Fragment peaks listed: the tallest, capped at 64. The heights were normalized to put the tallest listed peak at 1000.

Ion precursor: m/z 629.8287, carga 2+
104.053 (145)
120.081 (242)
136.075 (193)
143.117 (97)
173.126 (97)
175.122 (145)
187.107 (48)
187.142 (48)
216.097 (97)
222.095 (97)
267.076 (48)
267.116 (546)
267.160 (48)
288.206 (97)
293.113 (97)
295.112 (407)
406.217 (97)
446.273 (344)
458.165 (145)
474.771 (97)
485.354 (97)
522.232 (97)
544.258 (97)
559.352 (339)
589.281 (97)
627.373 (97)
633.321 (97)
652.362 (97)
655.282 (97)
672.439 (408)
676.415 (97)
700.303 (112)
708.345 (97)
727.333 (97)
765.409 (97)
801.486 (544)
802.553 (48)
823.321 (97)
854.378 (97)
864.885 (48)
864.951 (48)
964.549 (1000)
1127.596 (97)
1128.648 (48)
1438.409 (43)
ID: MYYELLAISR, firm
PTMs: none; Theoretical neutral mass: 1257.6427 Da; Error: +0.1 ppm; Matched intensity: 57%; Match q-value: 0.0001; Neutral mass: 1257.643 Da; Order not shown by the fragments: M1-Y2, A7-R10
Peaks accounted for:
imm M 104.053
imm Y 136.075
a2 267.116
internal-YE 293.113
b2 295.112
y4 446.273
y5 559.352
y6 672.439
b5 700.303
y7 801.486
y8 964.549

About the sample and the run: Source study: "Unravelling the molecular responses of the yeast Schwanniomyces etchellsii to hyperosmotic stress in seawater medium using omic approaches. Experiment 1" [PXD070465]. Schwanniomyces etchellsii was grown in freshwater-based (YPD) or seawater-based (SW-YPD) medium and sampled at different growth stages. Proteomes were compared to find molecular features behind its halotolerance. Cells lysed, protein cleaned on 1D SDS-PAGE gel, trypsin digestion; nanoLC C18, 45 min gradient, TripleTOF 6600plus in SWATH mode, spectral library from gel slices. The sample: organism: Schwanniomyces etchellsii; strain: CECT 11406; material: yeast cells. Digestion: trypsin. The measurements were made on TripleTOF 6600+.